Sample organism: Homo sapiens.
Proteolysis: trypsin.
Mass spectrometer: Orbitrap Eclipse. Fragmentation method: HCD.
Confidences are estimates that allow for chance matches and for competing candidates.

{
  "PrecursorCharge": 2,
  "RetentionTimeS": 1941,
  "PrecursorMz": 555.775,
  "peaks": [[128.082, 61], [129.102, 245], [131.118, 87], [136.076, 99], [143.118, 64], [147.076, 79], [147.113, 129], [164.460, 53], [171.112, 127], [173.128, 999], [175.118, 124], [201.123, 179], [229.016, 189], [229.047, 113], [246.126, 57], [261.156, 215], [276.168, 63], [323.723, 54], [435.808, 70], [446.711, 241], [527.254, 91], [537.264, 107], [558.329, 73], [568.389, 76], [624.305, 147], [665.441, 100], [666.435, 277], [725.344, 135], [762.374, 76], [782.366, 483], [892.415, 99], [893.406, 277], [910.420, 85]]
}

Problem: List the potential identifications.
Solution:
1. SLQGTSFENK, 99%

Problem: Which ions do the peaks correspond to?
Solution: 129.102 [y1-H2O] | 147.113 [y1] | 173.128 [a2] | 201.123 [b2] | 261.156 [y2] | 446.711 [y8-H2O++] | 537.264 [y4] | 624.305 [y5] | 725.344 [y6] | 782.366 [y7] | 892.415 [y8-H2O] | 893.406 [y8-NH3] | 910.420 [y8]

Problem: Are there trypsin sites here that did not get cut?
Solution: There are none.